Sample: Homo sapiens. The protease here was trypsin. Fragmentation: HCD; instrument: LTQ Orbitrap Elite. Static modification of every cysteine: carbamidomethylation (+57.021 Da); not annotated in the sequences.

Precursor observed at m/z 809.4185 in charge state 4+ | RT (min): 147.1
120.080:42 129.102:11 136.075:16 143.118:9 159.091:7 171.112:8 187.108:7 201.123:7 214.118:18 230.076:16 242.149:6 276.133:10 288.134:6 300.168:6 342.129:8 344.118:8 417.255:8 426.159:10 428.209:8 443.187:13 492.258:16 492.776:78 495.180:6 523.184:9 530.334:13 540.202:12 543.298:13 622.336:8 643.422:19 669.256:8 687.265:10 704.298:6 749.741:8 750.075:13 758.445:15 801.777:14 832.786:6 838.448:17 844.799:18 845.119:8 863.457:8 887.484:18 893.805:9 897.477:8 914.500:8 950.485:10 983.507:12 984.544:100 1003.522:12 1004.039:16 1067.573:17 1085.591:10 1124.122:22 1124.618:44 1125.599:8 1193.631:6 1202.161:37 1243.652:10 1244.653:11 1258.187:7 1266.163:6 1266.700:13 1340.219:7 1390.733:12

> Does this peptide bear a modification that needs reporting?
No, nothing to report.

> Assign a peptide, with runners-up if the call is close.
1. GGVNDNFQGVLQNVRFVFGTTPEDILRNK (high)

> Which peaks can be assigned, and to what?
984.544 is y_8; 492.776 is y_8^2+; 1124.618 is y_19^2+ isotope; 120.080 is imm. F; 1202.161 is y_21^2+; 1124.122 is y_19^2+; 643.422 is y_5; 887.484 is y_7; 214.118 is b_3; 1067.573 is y_18^2+; 230.076 is ND internal; 758.445 is y_6; 801.777 is y_21^3+; 750.075 is y_19^3+ isotope; 530.334 is y_4; 543.298 is y_9^2+; 443.187 is b_5; 1390.733 is y_12; 540.202 is b_6-17; 1244.653 is y_11 isotope; 129.102 is y_1-18; 426.159 is b_5-17; 687.265 is b_7-17; 1243.652 is y_11; 1085.591 is y_9; 276.133 is FQ internal; 344.118 is NDN internal; 749.741 is y_19^3+; 342.129 is PED internal; 417.255 is y_3; 622.336 is y_11^2+; 1193.631 is y_21-17^2+; 242.149 is LQ internal; 704.298 is b_7

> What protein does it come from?
Thrombospondin-1 (THBS1, P07996), residues 202 to 230.

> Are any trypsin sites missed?
The peptide has 2, after R15 and R27.